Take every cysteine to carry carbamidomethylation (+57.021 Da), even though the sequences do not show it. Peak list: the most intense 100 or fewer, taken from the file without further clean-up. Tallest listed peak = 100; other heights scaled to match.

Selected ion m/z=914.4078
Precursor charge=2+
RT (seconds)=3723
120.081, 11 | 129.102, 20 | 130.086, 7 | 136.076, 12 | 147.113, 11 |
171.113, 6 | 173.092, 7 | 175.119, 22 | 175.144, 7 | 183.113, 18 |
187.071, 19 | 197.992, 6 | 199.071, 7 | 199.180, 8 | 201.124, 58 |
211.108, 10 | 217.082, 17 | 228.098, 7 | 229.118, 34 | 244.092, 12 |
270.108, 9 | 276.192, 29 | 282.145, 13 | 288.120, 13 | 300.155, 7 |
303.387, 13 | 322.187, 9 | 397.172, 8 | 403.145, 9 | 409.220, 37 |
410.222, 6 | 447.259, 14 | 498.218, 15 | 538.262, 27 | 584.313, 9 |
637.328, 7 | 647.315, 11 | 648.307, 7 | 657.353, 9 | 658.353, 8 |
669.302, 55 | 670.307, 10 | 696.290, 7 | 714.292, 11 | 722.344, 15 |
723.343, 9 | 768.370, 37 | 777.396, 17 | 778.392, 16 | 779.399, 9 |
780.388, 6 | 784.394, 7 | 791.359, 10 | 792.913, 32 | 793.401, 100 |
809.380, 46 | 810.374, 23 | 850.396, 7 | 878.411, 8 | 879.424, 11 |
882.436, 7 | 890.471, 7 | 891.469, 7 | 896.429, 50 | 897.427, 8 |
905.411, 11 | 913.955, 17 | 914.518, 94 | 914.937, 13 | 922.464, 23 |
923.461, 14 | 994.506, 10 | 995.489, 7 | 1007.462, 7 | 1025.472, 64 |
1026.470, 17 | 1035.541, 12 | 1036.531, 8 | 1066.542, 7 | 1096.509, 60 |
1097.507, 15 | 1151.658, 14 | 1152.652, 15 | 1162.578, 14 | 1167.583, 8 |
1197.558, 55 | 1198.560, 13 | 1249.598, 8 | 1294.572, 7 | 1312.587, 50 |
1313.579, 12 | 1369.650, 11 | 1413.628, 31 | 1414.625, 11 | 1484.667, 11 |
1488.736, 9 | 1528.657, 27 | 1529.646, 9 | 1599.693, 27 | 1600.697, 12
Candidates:
1. EVADTDTAEQVMESFR 0.99
Calculated monoisotopic mass: 1826.7993 Da
Precursor mass error: +1.0 ppm
Matched intensity: 52%
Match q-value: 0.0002
Protein match: Alpha-actinin-1 (ACTN1, A0A2B4S9F1)
Residues: 737-752
Measured neutral mass: 1826.801 Da
Residues the ladder does not order: E1-V2
Annotation: 175.119: y1, 322.187: y2, 409.220: y3, 538.262: y4, 669.302: y5, 768.370: y6, 896.429: y7, 1025.472: y8, 1096.509: y9, 1197.558: y10, 1312.587: y11, 1413.628: y12, 1528.657: y13, 1599.693: y14, 229.118: b2, 300.155: b3, 878.411: y7-H2O, 1007.462: y8-H2O, 1294.572: y11-H2O, 211.108: b2-H2O, 282.145: b3-H2O, 397.172: b4-H2O, 498.218: b5-H2O, 714.292: b7-H2O, 201.124: a2, 171.113: int(VA), 173.092: int(TA), 187.071: int(AD), 199.071: int(DT-H2O), 217.082: int(DT), 270.108: int(ADT-H2O), 288.120: int(ADT), 403.145: int(ADTD), 120.081: imm(F), 410.222: y3 isotope, 670.307: y5 isotope, 897.427: y7 isotope, 1026.470: y8 isotope, 1097.507: y9 isotope, 1198.560: y10 isotope, 1313.579: y11 isotope, 1414.625: y12 isotope, 1600.697: y14 isotope

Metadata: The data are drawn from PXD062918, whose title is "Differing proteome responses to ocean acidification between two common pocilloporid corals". The sample is from Stylophora pistillata. Peptides were produced with trypsin as the protease. These are HCD spectra.